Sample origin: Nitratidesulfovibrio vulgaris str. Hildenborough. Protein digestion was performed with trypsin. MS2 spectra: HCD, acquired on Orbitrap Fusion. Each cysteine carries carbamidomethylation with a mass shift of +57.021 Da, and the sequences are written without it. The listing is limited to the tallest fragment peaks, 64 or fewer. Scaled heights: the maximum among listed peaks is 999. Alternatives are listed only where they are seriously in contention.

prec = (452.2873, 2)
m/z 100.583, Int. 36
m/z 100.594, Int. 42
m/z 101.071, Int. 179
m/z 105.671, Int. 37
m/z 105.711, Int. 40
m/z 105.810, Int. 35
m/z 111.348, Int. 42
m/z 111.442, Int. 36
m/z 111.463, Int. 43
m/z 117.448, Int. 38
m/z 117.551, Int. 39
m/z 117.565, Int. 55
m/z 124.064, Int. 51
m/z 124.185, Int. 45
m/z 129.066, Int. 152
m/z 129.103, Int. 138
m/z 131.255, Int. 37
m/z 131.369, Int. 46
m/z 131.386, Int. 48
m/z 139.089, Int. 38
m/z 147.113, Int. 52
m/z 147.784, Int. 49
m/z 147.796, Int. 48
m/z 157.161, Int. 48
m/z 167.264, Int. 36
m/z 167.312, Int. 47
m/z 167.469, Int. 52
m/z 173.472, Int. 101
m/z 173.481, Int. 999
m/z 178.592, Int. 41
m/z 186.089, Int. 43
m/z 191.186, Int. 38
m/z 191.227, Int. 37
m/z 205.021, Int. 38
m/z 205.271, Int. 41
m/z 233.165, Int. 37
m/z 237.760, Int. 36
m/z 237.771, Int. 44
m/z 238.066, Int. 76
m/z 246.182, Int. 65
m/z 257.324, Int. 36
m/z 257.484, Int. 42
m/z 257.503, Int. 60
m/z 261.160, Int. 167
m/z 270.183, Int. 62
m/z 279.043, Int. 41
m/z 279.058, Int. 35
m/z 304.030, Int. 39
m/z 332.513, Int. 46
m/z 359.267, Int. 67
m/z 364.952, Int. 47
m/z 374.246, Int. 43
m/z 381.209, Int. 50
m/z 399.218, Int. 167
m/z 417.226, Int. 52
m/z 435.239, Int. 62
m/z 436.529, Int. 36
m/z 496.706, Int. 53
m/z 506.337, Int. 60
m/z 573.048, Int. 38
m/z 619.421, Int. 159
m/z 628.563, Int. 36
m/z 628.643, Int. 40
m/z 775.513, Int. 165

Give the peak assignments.
101.071 a2, 775.513 y7, 619.421 y5, 129.066 b2, 129.103 y1-H2O, 359.267 y3, 246.182 y2, 270.183 internal-GVL, 506.337 y4, 147.113 y1, 186.089 b3, 374.246 internal-LFI

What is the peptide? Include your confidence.
GAGVLFIVK (0.99)

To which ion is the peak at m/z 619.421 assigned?
Peak at m/z 619.421, assigned y5: the last 5 residues (LFIVK), charge 1+.